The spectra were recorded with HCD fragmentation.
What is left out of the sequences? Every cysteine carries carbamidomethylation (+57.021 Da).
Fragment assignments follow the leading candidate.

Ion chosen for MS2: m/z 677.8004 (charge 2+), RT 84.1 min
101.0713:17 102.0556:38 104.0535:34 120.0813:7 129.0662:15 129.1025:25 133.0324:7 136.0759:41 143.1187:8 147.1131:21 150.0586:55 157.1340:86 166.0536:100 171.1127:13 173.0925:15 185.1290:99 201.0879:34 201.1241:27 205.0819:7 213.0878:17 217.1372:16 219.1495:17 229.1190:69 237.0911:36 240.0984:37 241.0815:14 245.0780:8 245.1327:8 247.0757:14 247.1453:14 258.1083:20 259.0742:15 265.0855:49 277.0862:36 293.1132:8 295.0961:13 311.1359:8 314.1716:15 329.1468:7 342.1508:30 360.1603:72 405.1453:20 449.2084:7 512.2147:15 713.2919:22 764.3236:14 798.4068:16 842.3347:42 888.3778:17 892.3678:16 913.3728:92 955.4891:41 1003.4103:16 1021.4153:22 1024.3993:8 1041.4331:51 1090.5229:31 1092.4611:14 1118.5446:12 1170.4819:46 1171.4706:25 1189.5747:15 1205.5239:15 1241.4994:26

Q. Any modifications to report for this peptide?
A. No modifications to list.

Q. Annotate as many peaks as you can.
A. 150.0586 = y1 | 265.0855 = y2 | 713.2919 = y5 | 842.3347 = y6 | 913.3728 = y7 | 1041.4331 = y8 | 1170.4819 = y9 | 1241.4994 = y10 | 185.1290 = b2 | 314.1716 = b3 | 798.4068 = b7 | 1090.5229 = b9 | 247.0757 = y2-H2O | 1024.3993 = y8-NH3 | 512.2147 = y8-H2O 2+ | 157.1340 = a2 | 173.0925 = int AE-CO | 201.0879 = int AE | 240.0984 = int EQ-H2O | 245.0780 = int ED | 258.1083 = int EQ | 293.1132 = int YE | 311.1359 = int AEQ-H2O | 329.1468 = int AEQ | 101.0713 = immonium Q | 102.0556 = immonium E | 104.0535 = immonium M | 136.0759 = immonium Y

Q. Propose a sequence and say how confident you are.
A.
  LAEQAERYEDM (confidence 99%)

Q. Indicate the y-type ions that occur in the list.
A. y1, y2, y5, y6, y7, y8, y9 and y10.

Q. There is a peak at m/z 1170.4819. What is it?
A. m/z 1170.4819 = y9; the last 9 residues (EQAERYEDM), charge 1+.

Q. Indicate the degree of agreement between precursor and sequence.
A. Theory gives m/z 677.8008; the error is then -0.6 ppm.

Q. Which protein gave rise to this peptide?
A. 14-3-3 protein sigma (SFN, P31947), residues 12 to 22.